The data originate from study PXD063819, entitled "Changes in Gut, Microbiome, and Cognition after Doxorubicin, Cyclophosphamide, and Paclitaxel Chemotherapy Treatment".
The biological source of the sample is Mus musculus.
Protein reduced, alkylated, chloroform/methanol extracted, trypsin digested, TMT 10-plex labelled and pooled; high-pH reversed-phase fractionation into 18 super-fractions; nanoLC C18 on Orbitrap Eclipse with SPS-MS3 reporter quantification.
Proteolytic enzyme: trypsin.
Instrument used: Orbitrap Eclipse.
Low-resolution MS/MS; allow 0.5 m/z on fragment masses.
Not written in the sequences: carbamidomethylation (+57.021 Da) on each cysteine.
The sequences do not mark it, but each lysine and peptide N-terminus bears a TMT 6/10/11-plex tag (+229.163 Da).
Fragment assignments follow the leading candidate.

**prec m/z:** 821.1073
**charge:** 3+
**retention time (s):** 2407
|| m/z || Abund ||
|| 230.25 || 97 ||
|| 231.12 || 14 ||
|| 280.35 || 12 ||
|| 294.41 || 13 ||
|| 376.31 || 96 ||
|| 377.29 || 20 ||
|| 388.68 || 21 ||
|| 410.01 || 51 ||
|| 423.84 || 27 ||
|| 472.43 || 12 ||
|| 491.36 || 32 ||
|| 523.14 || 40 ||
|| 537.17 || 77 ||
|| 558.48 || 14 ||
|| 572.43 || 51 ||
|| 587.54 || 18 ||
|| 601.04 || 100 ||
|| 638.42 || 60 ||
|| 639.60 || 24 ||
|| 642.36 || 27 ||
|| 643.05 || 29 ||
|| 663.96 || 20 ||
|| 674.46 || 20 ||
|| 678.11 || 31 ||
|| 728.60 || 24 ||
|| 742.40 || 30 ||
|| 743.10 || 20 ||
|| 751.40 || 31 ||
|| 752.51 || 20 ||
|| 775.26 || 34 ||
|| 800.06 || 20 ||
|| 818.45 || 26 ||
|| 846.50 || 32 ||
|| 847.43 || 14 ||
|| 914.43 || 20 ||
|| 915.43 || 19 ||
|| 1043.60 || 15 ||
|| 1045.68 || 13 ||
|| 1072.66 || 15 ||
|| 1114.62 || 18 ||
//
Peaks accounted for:
b1²⁺: 294.41
y1: 376.31
y1 isotope: 377.29
b3²⁺: 388.68
b4²⁺: 423.84
b5²⁺: 472.43
y2: 491.36
b6²⁺: 537.17
b7²⁺: 572.43
b1: 587.54
b8²⁺: 601.04
y3: 638.42
y3 isotope: 639.60
b9²⁺: 674.46
y4: 751.40
b3: 775.26
a4: 818.45
b4: 846.50
b4 isotope: 847.43
y5: 914.43
y6 or b15²⁺: 1043.60
b6: 1072.66
y7: 1114.62
Sequence: KMGAPEAGM[Oxidation]AEYLFDK (secure)
Mass error: -0.0 ppm | Backbone bonds with an ion: 13 of 15 | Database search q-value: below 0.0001 | From protein: Ferritin heavy chain (Fth1, P09528) | Order taken from the database: M2-G3, A10-E11